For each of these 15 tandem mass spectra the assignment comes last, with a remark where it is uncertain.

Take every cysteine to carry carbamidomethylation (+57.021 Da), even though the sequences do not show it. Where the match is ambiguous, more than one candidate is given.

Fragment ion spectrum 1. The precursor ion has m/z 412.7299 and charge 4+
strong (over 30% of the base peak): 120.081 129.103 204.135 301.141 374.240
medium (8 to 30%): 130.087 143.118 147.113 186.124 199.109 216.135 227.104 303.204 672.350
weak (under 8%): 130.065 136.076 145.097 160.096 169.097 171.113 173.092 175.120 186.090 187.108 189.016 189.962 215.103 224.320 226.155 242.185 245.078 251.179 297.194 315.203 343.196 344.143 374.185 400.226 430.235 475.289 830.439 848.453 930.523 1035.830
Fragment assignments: 147.113 -> y1 | 204.135 -> y2 | 303.204 -> y3 | 374.240 -> y4 | 475.289 -> y5 | 848.453 -> y8 | 216.135 -> b2 | 315.203 -> b3 | 430.235 -> b4 | 129.103 -> y1-H2O | 130.087 -> y1-NH3 | 186.124 -> y2-H2O | 187.108 -> y2-NH3 | 830.439 -> y8-H2O | 199.109 -> b2-NH3 | 297.194 -> b3-H2O | 143.118 -> int AV-CO | 145.097 -> int TA-CO | 171.113 -> int AV | 173.092 -> int TA | 215.103 -> int VD | 226.155 -> int KP | 227.104 -> int PE | 242.185 -> int LK | 245.078 -> int DE | 343.196 -> int KVD | 344.143 -> int VDE | 120.081 -> F immonium
Putative peptide: SKVDELKPEFTAVGK - 99%
Mods: none | Intensity explained: 82% | Protein: Uncharacterized protein (BJF96_g993, A0A2J8FT54)

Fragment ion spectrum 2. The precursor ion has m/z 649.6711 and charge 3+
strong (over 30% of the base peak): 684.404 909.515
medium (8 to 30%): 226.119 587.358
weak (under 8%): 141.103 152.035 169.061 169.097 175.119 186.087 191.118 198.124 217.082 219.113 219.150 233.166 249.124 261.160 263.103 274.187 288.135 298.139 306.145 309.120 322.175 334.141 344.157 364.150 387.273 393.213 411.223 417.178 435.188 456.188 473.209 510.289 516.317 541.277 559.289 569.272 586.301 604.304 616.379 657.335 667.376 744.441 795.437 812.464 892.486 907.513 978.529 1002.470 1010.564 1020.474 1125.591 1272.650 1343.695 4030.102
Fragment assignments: 175.119 -> y1 | 274.187 -> y2 | 387.273 -> y3 | 516.317 -> y4 | 587.358 -> y5 | 684.404 -> y6 | 812.464 -> y7 | 909.515 -> y8 | 1010.564 -> y9 | 1125.591 -> y10 | 1272.650 -> y11 | 1343.695 -> y12 | 186.087 -> b2 | 344.157 -> b4 | 604.304 -> b6 | 667.376 -> y6-NH3 | 795.437 -> y7-NH3 | 892.486 -> y8-NH3 | 169.061 -> b2-NH3 | 586.301 -> b6-H2O | 657.335 -> b7-H2O | 1020.474 -> b10-H2O | 141.103 -> int PA-CO | 169.097 -> int PA | 191.118 -> int AF-CO | 198.124 -> int PQ-CO | 217.082 -> int DT | 219.113 -> int AF | 226.119 -> int PQ | 233.166 -> int FI-CO | 249.124 -> int TF | 261.160 -> int FI | 263.103 -> int FD | 288.135 -> int GTF-H2O | 298.139 -> int PAE | 306.145 -> int GTF | 334.141 -> int AFD | 364.150 -> int FDT | 411.223 -> int PAEL | 435.188 -> int AFDT | 510.289 -> int PAELV
Putative peptide: GQGTFIAFDTPQPAELVR - 99%
Mods: none | Intensity explained: 87% | Protein: 4-aminobutyrate aminotransferase (BJF96_g9582, A0A2J8CPC2)

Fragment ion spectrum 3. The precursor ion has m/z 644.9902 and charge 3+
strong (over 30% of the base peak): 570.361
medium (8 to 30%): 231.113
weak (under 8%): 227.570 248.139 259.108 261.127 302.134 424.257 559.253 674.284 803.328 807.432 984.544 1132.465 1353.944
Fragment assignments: 570.361 -> y5 | 984.544 -> y9 | 259.108 -> b2-NH3 | 559.253 -> b5-H2O | 674.284 -> b6-H2O | 803.328 -> b7-H2O | 1132.465 -> b10-NH3 | 248.139 -> a2 | 302.134 -> int DSV | 424.257 -> int PPTK
Putative peptide: QFDSVDEKAEVDPPTKK - 60%

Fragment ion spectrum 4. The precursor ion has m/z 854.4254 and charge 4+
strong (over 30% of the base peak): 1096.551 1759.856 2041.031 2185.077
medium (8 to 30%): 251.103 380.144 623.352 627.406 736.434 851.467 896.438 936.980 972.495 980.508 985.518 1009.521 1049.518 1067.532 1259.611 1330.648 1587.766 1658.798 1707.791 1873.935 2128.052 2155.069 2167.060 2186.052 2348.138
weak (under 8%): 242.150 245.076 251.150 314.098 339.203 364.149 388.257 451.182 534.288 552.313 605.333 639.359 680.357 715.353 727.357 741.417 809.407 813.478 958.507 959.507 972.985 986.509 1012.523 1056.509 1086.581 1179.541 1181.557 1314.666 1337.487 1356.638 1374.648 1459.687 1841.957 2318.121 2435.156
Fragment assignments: 627.406 -> y5 | 813.478 -> y7 | 985.518 -> y9 | 1314.666 -> y12 | 715.353 -> y13^2 | 1587.766 -> y15 | 1658.798 -> y16 | 1759.856 -> y17 | 936.980 -> y18^2 | 972.495 -> y19^2 | 2041.031 -> y20 | 2128.052 -> y21 | 2185.077 -> y22 | 2348.138 -> y23 | 2435.156 -> y24 | 251.150 -> b2 | 552.313 -> b5 | 623.352 -> b6 | 736.434 -> b7 | 851.467 -> b8 | 980.508 -> b9 | 1067.532 -> b10 | 1374.648 -> b13 | 1012.523 -> y20-NH3^2 | 2167.060 -> y22-H2O | 605.333 -> b6-H2O | 1049.518 -> b10-H2O | 1356.638 -> b13-H2O | 727.357 -> b14-H2O^2 | 245.076 -> int DE | 251.103 -> int SY | 380.144 -> int ESY
Putative peptide: HLTSLAIDESYGSPAITASADTLDGDADKARPR - 99%
Mods: none | Intensity explained: 68% | Protein: Proteasome subunit beta (BJF96_g2146, A0A2J8CBR0)

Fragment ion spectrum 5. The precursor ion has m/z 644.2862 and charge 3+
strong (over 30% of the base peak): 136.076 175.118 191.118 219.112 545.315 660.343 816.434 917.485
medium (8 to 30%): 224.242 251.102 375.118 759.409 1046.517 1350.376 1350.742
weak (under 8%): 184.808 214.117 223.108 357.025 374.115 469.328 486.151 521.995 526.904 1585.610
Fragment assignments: 175.118 -> y1 | 545.315 -> y6 | 660.343 -> y7 | 759.409 -> y8 | 816.434 -> y9 | 917.485 -> y10 | 1046.517 -> y11 | 219.112 -> b2 | 191.118 -> a2 | 223.108 -> int YS-CO | 251.102 -> int YS | 136.076 -> Y immonium
Putative peptide: FAYSGDDEETGVDGGAGKR - 90%
Mods: none | Intensity explained: 86% | Protein: Major facilitator superfamily (MFS) profile domain-containing protein (BJF96_g6362, A0A366PBG2)

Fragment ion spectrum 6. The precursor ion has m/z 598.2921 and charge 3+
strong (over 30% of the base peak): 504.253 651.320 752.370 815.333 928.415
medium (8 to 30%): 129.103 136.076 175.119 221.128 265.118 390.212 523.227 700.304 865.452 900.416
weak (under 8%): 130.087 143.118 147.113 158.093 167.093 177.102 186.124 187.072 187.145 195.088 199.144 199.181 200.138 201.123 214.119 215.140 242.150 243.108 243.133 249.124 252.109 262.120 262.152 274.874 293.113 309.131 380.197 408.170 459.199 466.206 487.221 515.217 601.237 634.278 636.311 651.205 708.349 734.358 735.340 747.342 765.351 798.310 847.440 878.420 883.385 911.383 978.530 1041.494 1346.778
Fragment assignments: 175.119 -> y1 | 262.152 -> y2 | 390.212 -> y3 | 504.253 -> y4 | 651.320 -> y5 | 752.370 -> y6 | 865.452 -> y7 | 978.530 -> y8 | 293.113 -> b2 | 601.237 -> b5 | 700.304 -> b6 | 815.333 -> b7 | 408.170 -> b7^2 | 928.415 -> b8 | 1041.494 -> b9 | 158.093 -> y1-NH3 | 487.221 -> y4-NH3 | 734.358 -> y6-H2O | 735.340 -> y6-NH3 | 847.440 -> y7-H2O | 798.310 -> b7-NH3 | 911.383 -> b8-NH3 | 636.311 -> b11-H2O^2 | 265.118 -> a2 | 900.416 -> a8 | 167.093 -> int GH-CO | 186.124 -> int NV-CO | 187.072 -> int EG | 187.145 -> int LT-CO | 195.088 -> int GH | 214.119 -> int NV | 215.140 -> int LT | 221.128 -> int TF-CO | 243.108 -> int NQ | 249.124 -> int TF | 252.109 -> int HN | 262.120 -> int FN | 309.131 -> int GHN | 466.206 -> int HNVD | 136.076 -> Y immonium
Putative peptide: YEGHNVDILTFNQSR - 99%
Mods: none | Intensity explained: 87%

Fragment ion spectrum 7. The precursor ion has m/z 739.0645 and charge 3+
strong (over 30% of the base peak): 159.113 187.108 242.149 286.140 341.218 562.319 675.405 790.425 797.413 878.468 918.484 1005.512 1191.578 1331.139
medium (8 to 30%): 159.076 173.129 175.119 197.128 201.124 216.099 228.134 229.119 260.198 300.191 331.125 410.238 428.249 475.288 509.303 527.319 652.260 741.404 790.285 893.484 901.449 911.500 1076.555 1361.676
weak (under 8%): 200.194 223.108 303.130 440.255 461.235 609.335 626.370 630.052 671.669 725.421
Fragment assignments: 260.198 -> y2 | 475.288 -> y4 | 562.319 -> y5 | 675.405 -> y6 | 790.425 -> y7 | 918.484 -> y8 | 1005.512 -> y9 | 1076.555 -> y10 | 1191.578 -> y11 | 1361.676 -> y13 | 187.108 -> b2 | 300.191 -> b3 | 428.249 -> b4 | 527.319 -> b5 | 741.404 -> b7 | 901.449 -> y8-NH3 | 410.238 -> b4-H2O | 509.303 -> b5-H2O | 159.113 -> a2 | 159.076 -> int AS | 173.129 -> int IS-CO | 201.124 -> int IS | 216.099 -> int SQ | 228.134 -> int QV | 229.119 -> int DL | 242.149 -> int LQ | 286.140 -> int DLG | 303.130 -> int SSQ | 331.125 -> int SQD | 341.218 -> int VLQ
Putative peptide: SVLQVVDLGLDASQDISSQLK - 99%
Mods: none | Intensity explained: 75%

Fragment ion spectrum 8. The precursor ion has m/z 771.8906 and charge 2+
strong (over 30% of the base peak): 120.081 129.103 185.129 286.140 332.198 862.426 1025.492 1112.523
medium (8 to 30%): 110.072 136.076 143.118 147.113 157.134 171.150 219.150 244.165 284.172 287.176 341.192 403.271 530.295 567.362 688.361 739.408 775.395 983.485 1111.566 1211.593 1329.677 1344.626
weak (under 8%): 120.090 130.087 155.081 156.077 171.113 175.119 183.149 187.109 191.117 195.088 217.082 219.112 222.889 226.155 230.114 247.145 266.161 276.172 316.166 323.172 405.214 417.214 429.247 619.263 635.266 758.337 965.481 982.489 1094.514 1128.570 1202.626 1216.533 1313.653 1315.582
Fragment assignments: 147.113 -> y1 | 244.165 -> y2 | 429.247 -> y4 | 530.295 -> y5 | 688.361 -> y7 | 775.395 -> y8 | 862.426 -> y9 | 1025.492 -> y10 | 1112.523 -> y11 | 1211.593 -> y12 | 185.129 -> b2 | 332.198 -> b3 | 129.103 -> y1-H2O | 130.087 -> y1-NH3 | 226.155 -> y2-H2O | 1094.514 -> y11-H2O | 157.134 -> a2 | 187.109 -> int VS | 191.117 -> int AF-CO | 219.112 -> int AF | 219.150 -> int FV-CO | 247.145 -> int FV | 405.214 -> int AFVS | 120.081 -> F immonium | 136.076 -> Y immonium
Putative peptide: LAFVSYSSGTTGQPK - 99%
Mods: none | Intensity explained: 65%

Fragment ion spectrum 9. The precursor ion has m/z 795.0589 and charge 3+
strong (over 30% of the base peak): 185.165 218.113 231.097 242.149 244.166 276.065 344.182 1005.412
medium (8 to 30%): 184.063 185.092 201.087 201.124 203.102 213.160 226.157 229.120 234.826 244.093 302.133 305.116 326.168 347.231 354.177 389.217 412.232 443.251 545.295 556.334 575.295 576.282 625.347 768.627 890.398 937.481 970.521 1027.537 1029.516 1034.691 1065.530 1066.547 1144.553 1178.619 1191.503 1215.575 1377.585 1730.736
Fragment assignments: 218.113 -> y2 | 242.149 -> b2 | 389.217 -> b3 | 625.347 -> b5 | 937.481 -> b9 | 1065.530 -> b10 | 1178.619 -> b11 | 201.087 -> y2-NH3
Putative peptide: IQFVHPSAGQLTEQVNWTEAQ - 90%
Mods: none | Intensity explained: 19%

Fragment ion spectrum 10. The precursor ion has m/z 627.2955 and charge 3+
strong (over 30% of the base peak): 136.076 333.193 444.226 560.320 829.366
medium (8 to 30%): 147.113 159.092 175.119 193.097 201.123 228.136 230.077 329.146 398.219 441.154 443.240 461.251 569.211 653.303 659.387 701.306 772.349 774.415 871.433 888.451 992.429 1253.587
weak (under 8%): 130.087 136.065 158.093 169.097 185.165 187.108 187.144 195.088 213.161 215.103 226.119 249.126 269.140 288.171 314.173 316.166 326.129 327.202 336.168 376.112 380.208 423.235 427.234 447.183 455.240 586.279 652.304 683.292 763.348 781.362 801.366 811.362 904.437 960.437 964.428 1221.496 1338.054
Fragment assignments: 147.113 -> y1 | 333.193 -> y2 | 461.251 -> y3 | 560.320 -> y4 | 659.387 -> y5 | 774.415 -> y6 | 888.451 -> y7 | 398.219 -> b3 | 455.240 -> b4 | 586.279 -> b5 | 701.306 -> b6 | 772.349 -> b7 | 829.366 -> b8 | 992.429 -> b9 | 1221.496 -> b11 | 130.087 -> y1-NH3 | 316.166 -> y2-NH3 | 443.240 -> y3-H2O | 444.226 -> y3-NH3 | 871.433 -> y7-NH3 | 801.366 -> y14-H2O^2 | 380.208 -> b3-H2O | 683.292 -> b6-H2O | 811.362 -> b8-H2O | 964.428 -> a9 | 187.108 -> int DV-CO | 195.088 -> int HG | 215.103 -> int DV | 228.136 -> int VQ | 230.077 -> int ND | 314.173 -> int DVV | 326.129 -> int HGM | 327.202 -> int VVQ | 329.146 -> int NDV | 441.154 -> int HGMD | 136.076 -> Y immonium | 159.092 -> W immonium
Putative peptide: FIHGMDAGYNDVVQWK - 99%
Mods: none | Intensity explained: 81% | Protein: Pyruvate decarboxylase (BJF96_g10023, A0A2J8D0J1)

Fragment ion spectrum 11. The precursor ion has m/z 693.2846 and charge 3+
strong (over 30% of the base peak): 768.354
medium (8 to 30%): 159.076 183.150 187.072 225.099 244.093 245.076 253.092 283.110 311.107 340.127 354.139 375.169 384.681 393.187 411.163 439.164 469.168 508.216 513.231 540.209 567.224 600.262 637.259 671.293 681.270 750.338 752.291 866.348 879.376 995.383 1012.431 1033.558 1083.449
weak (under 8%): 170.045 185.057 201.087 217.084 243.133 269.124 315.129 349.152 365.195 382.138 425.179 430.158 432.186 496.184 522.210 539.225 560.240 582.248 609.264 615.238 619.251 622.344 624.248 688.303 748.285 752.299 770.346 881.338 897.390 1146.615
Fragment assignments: 513.231 -> y4 | 600.262 -> y5 | 671.293 -> y6 | 768.354 -> y7 | 384.681 -> y7^2 | 897.390 -> y8 | 1012.431 -> y9 | 1083.449 -> y10 | 311.107 -> b2 | 439.164 -> b3 | 496.184 -> b4 | 567.224 -> b5 | 624.248 -> b6 | 681.270 -> b7 | 752.299 -> b8 | 866.348 -> b10 | 995.383 -> b11 | 243.133 -> y2-H2O | 582.248 -> y5-H2O | 750.338 -> y7-H2O | 879.376 -> y8-H2O | 375.169 -> b3-CH4SO | 432.186 -> b4-CH4SO | 688.303 -> b8-CH4SO | 283.110 -> a2 | 411.163 -> a3 | 539.225 -> a5 | 159.076 -> int AS | 187.072 -> int GE | 201.087 -> int EA | 217.084 -> int DE-CO | 225.099 -> int SH | 244.093 -> int GGE | 245.076 -> int DE | 253.092 -> int HD | 315.129 -> int AGGE | 340.127 -> int SHD | 349.152 -> int YQG | 382.138 -> int HDE | 393.187 -> int PASH | 469.168 -> int SHDE | 508.216 -> int PASHD | 637.259 -> int PASHDE
Putative peptide: M[+15.9949]YQGAGGAGGEADEPASHDEL - 99%
Mods: oxidation on M1 | Intensity explained: 82%

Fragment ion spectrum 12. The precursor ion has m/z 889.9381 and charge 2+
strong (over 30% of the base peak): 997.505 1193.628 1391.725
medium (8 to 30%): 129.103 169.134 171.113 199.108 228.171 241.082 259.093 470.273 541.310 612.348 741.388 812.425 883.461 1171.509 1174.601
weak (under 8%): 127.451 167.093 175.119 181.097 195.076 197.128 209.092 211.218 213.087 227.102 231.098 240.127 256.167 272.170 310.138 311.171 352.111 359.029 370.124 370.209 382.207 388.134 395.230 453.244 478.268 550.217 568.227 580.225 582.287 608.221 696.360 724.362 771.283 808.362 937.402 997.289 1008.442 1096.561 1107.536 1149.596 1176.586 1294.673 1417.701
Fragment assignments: 175.119 -> y1 | 272.170 -> y2 | 470.273 -> y4 | 541.310 -> y5 | 612.348 -> y6 | 741.388 -> y7 | 812.425 -> y8 | 883.461 -> y9 | 997.505 -> y10 | 1096.561 -> y11 | 1193.628 -> y12 | 1294.673 -> y13 | 1391.725 -> y14 | 696.360 -> y14^2 | 259.093 -> b2 | 388.134 -> b3 | 453.244 -> y4-NH3 | 724.362 -> y7-NH3 | 1176.586 -> y12-NH3 | 241.082 -> b2-H2O | 370.124 -> b3-H2O | 568.227 -> b5-H2O | 231.098 -> a2 | 169.134 -> int PV-CO | 171.113 -> int PT-CO | 181.097 -> int PT-H2O | 197.128 -> int PV | 199.108 -> int PT | 209.092 -> int EP-H2O | 227.102 -> int EP | 311.171 -> int PVN | 382.207 -> int PVNA | 395.230 -> int PTPV | 582.287 -> int PVNAAE
Putative peptide: EEEPTPVNAAEAAPTPR - 90%
Mods: none | Intensity explained: 82%

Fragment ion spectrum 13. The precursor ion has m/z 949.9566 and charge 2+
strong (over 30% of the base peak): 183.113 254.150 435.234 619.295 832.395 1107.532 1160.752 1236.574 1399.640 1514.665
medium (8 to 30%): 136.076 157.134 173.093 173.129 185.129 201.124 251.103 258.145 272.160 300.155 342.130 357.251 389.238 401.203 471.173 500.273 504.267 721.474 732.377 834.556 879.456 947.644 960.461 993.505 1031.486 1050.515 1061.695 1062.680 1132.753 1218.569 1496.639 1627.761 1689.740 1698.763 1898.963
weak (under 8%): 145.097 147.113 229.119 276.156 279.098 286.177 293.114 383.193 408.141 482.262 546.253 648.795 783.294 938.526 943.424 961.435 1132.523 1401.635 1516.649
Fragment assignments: 147.113 -> y1 | 276.156 -> y2 | 389.238 -> y3 | 504.267 -> y4 | 619.295 -> y5 | 732.377 -> y6 | 1050.515 -> y9 | 1107.532 -> y10 | 1236.574 -> y11 | 1399.640 -> y12 | 1514.665 -> y13 | 1627.761 -> y14 | 201.124 -> b2 | 272.160 -> b3 | 500.273 -> b5 | 258.145 -> y2-H2O | 1218.569 -> y11-H2O | 183.113 -> b2-H2O | 254.150 -> b3-H2O | 482.262 -> b5-H2O | 173.129 -> a2 | 145.097 -> int TA-CO | 157.134 -> int AL-CO | 173.093 -> int TA | 185.129 -> int AL | 229.119 -> int LD | 251.103 -> int DY-CO | 279.098 -> int DY | 286.177 -> int TAL | 293.114 -> int YE | 300.155 -> int ALD | 401.203 -> int TALD | 408.141 -> int DYE | 136.076 -> Y immonium
Putative peptide: VTALDYEGGNFIDDLEK - 99%
Mods: none | Intensity explained: 64% | Protein: Cupin type-1 domain-containing protein (BJF96_g6168, A0A2J8DTG0)

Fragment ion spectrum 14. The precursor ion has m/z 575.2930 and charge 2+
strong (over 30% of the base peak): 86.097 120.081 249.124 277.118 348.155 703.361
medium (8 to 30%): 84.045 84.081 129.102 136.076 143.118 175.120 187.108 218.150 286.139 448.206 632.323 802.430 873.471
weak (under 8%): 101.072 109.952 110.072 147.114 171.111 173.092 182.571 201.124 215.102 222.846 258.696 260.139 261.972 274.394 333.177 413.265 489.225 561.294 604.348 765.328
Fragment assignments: 147.114 -> y1 | 218.150 -> y2 | 333.177 -> y3 | 448.206 -> y4 | 632.323 -> y6 | 703.361 -> y7 | 802.430 -> y8 | 873.471 -> y9 | 277.118 -> b2 | 348.155 -> b3 | 129.102 -> y1-H2O | 201.124 -> y2-NH3 | 249.124 -> a2 | 143.118 -> int AV-CO | 171.111 -> int AV | 84.045 -> E-H2O immonium | 84.081 -> K-NH3 immonium | 86.097 -> L/I immonium | 120.081 -> F immonium
Putative peptide: FEAVAALDDAK - 99%
Mods: none | Intensity explained: 77%

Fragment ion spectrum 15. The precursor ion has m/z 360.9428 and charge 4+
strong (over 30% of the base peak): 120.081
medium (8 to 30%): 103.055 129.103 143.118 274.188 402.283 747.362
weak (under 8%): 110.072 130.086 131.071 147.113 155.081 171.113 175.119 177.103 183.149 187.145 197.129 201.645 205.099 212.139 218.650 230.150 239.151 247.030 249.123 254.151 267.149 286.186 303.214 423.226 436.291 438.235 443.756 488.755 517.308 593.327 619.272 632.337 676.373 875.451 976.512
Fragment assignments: 147.113 -> y1 | 303.214 -> y2 | 402.283 -> y3 | 201.645 -> y3^2 | 517.308 -> y4 | 632.337 -> y5 | 747.362 -> y6 | 875.451 -> y7 | 438.235 -> y7^2 | 976.512 -> y8 | 488.755 -> y8^2 | 129.103 -> y1-H2O | 130.086 -> y1-NH3 | 286.186 -> y2-NH3 | 676.373 -> b6-H2O | 267.149 -> a2 | 143.118 -> int GL-CO | 171.113 -> int GL | 177.103 -> int FG-CO | 205.099 -> int FG | 212.139 -> int TK-H2O | 230.150 -> int TK | 120.081 -> F immonium
Putative peptide: FFGLTKDDDVRK - 99%
Mods: none | Intensity explained: 79% | Protein: 40S ribosomal protein S6 (BJF96_g298, A0A366NXJ3)

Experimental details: The sample under study is from Verticillium dahliae JR2. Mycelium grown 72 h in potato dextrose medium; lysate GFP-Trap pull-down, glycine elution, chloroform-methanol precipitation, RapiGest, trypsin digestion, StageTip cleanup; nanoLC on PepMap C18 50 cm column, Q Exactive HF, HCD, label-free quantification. Enzymatic digestion was performed using trypsin. For these measurements the instrument was Q Exactive HF. Peaks come from MaxQuant's processed lists, in which most multiply charged fragments are given as 1+.